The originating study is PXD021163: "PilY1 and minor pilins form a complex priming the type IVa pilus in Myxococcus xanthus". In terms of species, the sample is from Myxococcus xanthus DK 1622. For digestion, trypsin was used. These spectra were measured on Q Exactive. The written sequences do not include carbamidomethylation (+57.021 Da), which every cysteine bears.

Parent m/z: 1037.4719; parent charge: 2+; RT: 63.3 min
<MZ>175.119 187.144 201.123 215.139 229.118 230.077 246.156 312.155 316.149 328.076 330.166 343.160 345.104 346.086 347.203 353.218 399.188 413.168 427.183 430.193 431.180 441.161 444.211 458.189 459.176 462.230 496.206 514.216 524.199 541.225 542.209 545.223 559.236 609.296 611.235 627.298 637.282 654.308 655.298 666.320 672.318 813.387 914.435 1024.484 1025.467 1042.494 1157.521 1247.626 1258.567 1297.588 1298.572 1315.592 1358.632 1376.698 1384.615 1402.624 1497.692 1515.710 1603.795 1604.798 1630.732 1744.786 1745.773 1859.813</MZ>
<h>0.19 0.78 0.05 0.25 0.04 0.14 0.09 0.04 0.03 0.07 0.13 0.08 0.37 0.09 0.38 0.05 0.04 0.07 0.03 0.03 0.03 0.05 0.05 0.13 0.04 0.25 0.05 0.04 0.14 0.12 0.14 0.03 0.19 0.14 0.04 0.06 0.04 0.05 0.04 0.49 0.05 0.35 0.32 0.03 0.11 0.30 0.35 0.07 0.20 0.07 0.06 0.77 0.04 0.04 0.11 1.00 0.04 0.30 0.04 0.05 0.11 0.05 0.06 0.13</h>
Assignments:
ion	m/z
y1+ +R	175.12
y2+ +A	246.16
y3+ +T	347.20
y4+ +D	462.23
y5+ +F	609.30
y6+ +G	666.32
y7+ +F	813.39
y8+ +T	914.44
y9+ +Q	1042.49
y10+ +D	1157.52
y11+ +T	1258.57
y12+ +G	1315.59
y13+ +S	1402.62
y14+ +L	1515.71
y15+ +D	1630.73
y16+ +N	1744.79
y17+ +D	1859.81
b2+ +TI	215.14
b3+ +D	330.17
b4+ +N	444.21
b5+ +D	559.24
b6+ +L	672.32
y9-H2O+	1024.48
y9-NH3+	1025.47
y12-H2O+	1297.59
y12-NH3+	1298.57
y13-H2O+	1384.62
y14-H2O+	1497.69
b3-H2O+	312.16
b4-NH3+	427.18
b5-H2O+	541.23
b5-NH3+	542.21
b6-H2O+	654.31
b6-NH3+	655.30
a2+	187.14
int. LS	201.12
int. ID	229.12
int. DN	230.08
int. DLS	316.15
int. IDN	343.16
int. DND	345.10
int. NDLS	430.19
int. IDND	458.19
Candidates, best first:
1) TIDNDLSGTDQTFGFDTAR, probability 0.99
Mods: none
Theoretical neutral mass: 2072.9287 Da
Matched intensity: 88%
Backbone bonds with an ion: 17 of 18
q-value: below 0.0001
Taxon: Myxococcus xanthus
Neutral mass: 2072.929 Da
Residues whose order the peaks leave open: T1-I2